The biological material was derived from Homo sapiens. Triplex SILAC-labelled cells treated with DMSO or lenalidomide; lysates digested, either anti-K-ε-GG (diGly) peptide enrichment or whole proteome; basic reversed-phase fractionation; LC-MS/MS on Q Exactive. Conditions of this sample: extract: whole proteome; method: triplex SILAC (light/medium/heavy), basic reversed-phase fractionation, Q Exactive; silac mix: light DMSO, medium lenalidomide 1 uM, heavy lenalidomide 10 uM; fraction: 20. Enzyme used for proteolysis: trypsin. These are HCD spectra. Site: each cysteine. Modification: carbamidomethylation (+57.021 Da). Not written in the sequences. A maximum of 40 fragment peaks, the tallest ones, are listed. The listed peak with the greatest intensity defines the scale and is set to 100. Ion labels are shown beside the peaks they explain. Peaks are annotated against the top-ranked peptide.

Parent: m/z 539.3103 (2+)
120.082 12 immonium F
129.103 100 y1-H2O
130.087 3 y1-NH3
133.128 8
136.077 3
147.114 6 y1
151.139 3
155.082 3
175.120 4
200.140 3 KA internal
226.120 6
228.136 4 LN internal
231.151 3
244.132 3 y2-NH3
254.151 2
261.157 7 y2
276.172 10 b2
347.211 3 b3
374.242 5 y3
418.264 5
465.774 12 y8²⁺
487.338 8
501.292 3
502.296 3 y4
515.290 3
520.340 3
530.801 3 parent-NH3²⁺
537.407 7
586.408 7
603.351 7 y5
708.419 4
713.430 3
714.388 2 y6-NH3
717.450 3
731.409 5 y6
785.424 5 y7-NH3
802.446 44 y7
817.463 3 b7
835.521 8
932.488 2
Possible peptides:
1. FKAQTQLNK [99%]
PTMs: none
Elemental formula: C48H80N14O14
Monoisotopic mass: 1076.5978 Da
Error: +7.6 ppm
Backbone bonds with an ion: 8 of 8
From protein: DNA topoisomerase 2-beta (TOP2B, Q02880)
Location: 438-446
Precursor neutral mass: 1076.606 Da
Stretches of unproven order: none